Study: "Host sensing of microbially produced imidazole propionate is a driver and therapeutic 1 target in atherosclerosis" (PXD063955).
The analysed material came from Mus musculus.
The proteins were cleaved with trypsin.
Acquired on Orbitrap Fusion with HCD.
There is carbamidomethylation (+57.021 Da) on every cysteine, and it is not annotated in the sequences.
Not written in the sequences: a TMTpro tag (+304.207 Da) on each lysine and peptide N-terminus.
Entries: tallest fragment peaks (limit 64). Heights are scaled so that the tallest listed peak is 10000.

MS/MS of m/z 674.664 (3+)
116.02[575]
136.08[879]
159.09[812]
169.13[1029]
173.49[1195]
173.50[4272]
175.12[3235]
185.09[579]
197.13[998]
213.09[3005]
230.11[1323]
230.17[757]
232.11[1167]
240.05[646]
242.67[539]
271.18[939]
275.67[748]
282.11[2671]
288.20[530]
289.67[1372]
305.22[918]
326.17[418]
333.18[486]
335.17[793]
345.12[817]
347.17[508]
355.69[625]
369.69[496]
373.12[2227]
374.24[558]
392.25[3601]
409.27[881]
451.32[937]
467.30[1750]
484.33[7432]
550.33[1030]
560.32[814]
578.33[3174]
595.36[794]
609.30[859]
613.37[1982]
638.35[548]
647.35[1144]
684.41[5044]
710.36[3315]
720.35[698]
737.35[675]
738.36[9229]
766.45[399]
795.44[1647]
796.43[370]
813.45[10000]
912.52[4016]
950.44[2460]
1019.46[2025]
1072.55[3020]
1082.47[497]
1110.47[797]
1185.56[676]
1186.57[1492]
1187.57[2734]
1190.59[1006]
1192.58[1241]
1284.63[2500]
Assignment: SWCPDCVEAEPVIR (99%)
Modifications: only the fixed ones | Formula: C81[13C]7H137N21[15N]2O27S2 | Calculated mass: 2020.9671 Da | Matched intensity: 72% | Cleavages seen: 12 of 13 | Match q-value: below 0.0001 | From protein: Thioredoxin domain-containing protein 17 (Txndc17, Q9CQM5) | Observed mass: 2020.970 Da | Stretches of unproven order: P11-V12
Annotation: y1 175.12; y2 288.20; y4 484.33; y4++ 242.67; y5 613.37; y6 684.41; y7 813.45; y8 912.52; y9 1072.55; y10 1187.57; y11 1284.63; b1 392.25; b2 578.33; b3 738.36; b5 950.44; b6 1110.47; y2-NH3 271.18; y4-NH3 467.30; y5-H2O 595.36; y7-H2O 795.44; y7-NH3 796.43; b2-H2O 560.32; b3-H2O 720.35; a2 550.33; a3 710.36; a6 1082.47; PV-CO internal 169.13; PD-CO internal 185.09; PV internal 197.13; PD internal 213.09; CPD internal 373.12; Imm-W 159.09; tag ion 305.22